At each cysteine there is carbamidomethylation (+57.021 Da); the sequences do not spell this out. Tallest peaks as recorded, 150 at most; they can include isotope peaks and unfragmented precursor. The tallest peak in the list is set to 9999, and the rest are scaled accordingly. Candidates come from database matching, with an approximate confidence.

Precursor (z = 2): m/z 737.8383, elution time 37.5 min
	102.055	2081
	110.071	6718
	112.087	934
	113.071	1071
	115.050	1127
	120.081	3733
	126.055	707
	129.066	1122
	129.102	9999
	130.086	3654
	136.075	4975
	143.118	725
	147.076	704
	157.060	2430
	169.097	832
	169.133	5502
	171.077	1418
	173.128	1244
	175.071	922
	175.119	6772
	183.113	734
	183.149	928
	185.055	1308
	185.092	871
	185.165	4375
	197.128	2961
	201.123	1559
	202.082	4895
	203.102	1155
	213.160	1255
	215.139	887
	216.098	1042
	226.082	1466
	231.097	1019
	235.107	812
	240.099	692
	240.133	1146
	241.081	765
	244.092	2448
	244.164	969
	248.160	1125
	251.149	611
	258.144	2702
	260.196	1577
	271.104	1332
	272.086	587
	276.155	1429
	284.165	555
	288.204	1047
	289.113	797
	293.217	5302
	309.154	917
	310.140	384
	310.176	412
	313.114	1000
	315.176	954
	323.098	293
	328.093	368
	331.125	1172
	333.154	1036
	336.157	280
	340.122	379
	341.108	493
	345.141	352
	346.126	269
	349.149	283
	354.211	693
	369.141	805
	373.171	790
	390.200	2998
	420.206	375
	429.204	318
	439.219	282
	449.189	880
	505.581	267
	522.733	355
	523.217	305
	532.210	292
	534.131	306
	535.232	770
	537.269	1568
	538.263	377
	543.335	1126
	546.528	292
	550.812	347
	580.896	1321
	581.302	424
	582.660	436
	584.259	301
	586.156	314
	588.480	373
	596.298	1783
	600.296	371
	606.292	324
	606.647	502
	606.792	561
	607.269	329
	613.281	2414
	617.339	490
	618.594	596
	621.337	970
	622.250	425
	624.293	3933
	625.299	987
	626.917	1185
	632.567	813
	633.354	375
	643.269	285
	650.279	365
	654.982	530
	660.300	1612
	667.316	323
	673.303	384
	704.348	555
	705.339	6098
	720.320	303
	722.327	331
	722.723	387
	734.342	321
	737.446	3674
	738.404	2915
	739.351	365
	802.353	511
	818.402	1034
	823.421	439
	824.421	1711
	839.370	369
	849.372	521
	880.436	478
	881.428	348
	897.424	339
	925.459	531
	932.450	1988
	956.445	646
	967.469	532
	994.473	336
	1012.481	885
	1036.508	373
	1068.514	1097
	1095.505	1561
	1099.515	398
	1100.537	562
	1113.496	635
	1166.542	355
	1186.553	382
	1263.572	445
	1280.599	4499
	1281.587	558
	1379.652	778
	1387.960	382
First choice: SNSSSSTSISFNEK (99%)
PTMs: none
Molecular formula: C59H95N17O27
Precursor error: +2.5 ppm
Backbone bonds with an ion: 10 of 13
Observed mass: 1473.662 Da
Peak identities: 102.055 = immonium E, 120.081 = immonium F, 129.102 = y1-H2O+, 130.086 = y1-NH3+, 185.055 = b2-NH3+, 202.082 = b2+, 258.144 = y2-H2O+, 271.104 = b3-H2O+, 272.086 = b3-NH3+, 276.155 = y2+, 289.113 = b3+, 349.149 = SFN internal, 373.171 = y3-NH3+, 390.200 = y3+, 537.269 = y4+, 606.292 = y5-H2O+, 607.269 = y5-NH3+, 624.293 = y5+, 625.299 = y5+ iso1, 824.421 = y7+, 925.459 = y8+, 994.473 = y9-H2O+, 1012.481 = y9+, 1099.515 = y10+, 1186.553 = y11+

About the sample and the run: The biological material was derived from Schistosoma mansoni. The study maps the proteins of the esophagus and gut of adult Schistosoma mansoni to find vaccine candidates targeted by protective immunity. Dissected esophageal fragments and male heads were compared by shotgun proteomics with the posterior third of the male body, used as a reference proteome for relative quantification. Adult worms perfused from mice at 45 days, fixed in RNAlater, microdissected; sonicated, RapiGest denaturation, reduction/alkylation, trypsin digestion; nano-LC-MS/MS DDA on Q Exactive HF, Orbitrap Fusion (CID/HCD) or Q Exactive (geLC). Experimental condition: material: male head; time: adult, 45 days after mouse infection; sex: male. The enzyme used for digestion was trypsin.